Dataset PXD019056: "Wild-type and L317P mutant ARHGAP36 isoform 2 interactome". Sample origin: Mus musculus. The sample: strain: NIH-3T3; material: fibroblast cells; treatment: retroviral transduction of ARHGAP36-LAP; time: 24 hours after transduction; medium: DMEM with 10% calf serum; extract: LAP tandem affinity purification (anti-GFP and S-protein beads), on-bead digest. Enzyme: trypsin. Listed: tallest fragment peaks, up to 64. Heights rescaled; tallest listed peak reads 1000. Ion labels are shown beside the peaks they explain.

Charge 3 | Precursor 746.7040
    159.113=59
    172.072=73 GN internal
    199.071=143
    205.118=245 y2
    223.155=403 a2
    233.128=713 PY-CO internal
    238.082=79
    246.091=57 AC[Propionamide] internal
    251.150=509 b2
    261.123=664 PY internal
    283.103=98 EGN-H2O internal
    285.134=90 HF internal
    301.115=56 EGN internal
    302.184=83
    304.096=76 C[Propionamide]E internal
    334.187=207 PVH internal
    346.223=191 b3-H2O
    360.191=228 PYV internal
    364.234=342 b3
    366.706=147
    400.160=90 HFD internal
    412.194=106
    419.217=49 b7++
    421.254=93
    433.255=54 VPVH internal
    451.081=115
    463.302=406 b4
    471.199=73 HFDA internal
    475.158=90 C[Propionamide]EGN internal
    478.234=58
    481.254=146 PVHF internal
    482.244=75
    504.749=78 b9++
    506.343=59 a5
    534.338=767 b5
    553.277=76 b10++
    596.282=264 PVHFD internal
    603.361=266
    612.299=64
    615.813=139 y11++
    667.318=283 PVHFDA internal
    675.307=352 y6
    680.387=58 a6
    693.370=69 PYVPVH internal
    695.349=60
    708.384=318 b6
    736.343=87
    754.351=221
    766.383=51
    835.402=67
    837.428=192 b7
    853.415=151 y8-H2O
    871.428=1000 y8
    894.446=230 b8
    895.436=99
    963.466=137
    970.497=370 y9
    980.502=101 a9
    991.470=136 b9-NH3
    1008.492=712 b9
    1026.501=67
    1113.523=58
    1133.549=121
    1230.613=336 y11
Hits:
#1 HIIVAC[Propionamide]EGNPYVPVHFDASV (0.99)
Modifications: propionamide on C6
Calculated monoisotopic mass: 2237.0939 Da
Mass error: -1.7 ppm
Explained intensity: 82%
Cleavages seen: 13 of 19
Protein match: Ribonuclease pancreatic (RNASE1, P61823)
Position in protein: 131-150